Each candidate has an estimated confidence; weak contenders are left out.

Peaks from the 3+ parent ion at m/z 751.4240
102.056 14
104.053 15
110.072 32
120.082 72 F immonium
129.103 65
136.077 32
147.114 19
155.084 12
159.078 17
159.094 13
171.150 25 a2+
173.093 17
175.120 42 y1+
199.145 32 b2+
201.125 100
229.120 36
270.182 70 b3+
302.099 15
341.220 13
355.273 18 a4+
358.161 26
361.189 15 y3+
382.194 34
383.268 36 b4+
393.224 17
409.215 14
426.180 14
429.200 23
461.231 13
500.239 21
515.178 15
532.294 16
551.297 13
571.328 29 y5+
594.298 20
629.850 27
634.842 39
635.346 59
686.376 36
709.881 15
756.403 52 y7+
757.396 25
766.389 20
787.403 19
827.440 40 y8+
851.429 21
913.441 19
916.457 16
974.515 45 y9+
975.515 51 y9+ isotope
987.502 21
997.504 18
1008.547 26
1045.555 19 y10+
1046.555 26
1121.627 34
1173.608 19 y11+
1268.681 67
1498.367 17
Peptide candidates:
1. VVAIIGPTLSQQAFAANPIADR 0.99
Mass error: +7.9 ppm
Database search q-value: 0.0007
From protein: Branched-chain amino acid ABC transporter substrate-binding protein (C3Y92_17535, A0A4P6HNW2)
Measured neutral mass: 2251.250 Da
Probably co-isolated: DIEAAADADLPALAEGTHVFAR (3+, m/z 751.72): 229.120 = b2+; 358.161 = b3+; 393.224 = y3+; 429.200 = b4+; 500.239 = b5+; 987.502 = y9+; 1268.681 = y12+

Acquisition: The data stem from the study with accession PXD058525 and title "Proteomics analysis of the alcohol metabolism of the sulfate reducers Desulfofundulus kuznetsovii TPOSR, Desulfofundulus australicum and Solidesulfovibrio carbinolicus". Proteins were digested with trypsin. Peptides were fragmented with HCD and the spectra were recorded on Orbitrap Exploris 480.